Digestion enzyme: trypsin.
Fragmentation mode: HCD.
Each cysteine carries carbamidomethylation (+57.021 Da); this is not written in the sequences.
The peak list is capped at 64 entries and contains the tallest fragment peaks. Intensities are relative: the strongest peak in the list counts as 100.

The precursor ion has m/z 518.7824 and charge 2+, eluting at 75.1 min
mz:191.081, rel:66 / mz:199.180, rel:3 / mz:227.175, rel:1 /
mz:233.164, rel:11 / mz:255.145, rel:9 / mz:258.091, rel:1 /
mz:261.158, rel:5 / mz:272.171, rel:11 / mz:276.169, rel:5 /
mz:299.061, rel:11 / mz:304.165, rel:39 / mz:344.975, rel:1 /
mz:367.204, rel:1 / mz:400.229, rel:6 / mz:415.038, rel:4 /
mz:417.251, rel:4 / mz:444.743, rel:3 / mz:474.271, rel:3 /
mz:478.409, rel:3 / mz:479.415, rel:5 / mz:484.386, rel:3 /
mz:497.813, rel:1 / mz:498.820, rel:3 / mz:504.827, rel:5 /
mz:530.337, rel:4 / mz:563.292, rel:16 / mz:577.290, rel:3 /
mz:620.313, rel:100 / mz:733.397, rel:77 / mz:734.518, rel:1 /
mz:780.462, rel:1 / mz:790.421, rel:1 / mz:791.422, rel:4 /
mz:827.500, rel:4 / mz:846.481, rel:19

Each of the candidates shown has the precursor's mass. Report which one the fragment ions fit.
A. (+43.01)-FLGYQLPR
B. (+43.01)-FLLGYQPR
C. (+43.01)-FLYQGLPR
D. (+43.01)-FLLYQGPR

B, sequence (+43.01)-FLLGYQPR. Ion types: b and y; matched: 6 for A, 11 for B, 6 for C and 8 for D.

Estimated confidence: almost certain
Matched peaks: 191.08: b1; 199.18: internal LL-CO; 227.18: internal LL; 255.15: y2-NH3; 272.17: y2; 276.17: a2; 304.17: b2; 367.20: y6++; 400.23: y3; 417.25: b3; 474.27: b4; 563.29: y4; 620.31: y5; 733.40: y6; 846.48: y7